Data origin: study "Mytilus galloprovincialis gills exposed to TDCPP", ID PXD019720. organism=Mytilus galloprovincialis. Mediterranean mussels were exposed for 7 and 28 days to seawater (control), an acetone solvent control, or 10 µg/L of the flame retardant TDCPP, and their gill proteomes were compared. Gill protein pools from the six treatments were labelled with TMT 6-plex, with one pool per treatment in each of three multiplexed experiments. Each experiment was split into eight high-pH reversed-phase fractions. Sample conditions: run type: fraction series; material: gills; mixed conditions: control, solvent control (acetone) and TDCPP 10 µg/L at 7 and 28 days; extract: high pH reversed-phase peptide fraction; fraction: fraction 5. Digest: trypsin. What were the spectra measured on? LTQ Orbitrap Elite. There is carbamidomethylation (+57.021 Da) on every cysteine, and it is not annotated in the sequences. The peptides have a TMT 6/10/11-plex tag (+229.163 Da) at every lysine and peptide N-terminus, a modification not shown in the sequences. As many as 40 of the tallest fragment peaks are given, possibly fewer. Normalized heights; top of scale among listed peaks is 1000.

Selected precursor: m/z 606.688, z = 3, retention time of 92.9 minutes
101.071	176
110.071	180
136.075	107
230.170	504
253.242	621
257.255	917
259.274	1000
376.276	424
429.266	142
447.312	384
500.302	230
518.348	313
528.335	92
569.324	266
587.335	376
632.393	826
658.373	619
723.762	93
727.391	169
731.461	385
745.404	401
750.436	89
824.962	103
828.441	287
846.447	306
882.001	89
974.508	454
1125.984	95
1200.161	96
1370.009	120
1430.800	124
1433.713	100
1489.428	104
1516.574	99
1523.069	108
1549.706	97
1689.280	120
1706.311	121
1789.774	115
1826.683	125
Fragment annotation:
y1 +K 376.276
y2 +A 447.312
y3 +A 518.348
y4 +N 632.393
y5 +V 731.461
b2 +QA 429.266
b3 +A 500.302
b4 +S 587.335
b5 +A 658.373
b6 +S 745.404
b7 +T 846.447
b8 +Q 974.508
b4-H2O 569.324
b6-H2O 727.391
b7-H2O 828.441
immonium Q 101.071
whole tag 230.170
Match: QAASASTQLVNAAK (confidence 0.99)
Elemental formula: C72[13C]8H138N20[15N]2O25
Calculated mass: 1817.0413 Da
Intensity explained: 57%
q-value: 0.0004
Protein: Talin (MGAL_10B081162, A0A8B6F0P5)
Position in protein: 937-950
Taxon: Mytilus galloprovincialis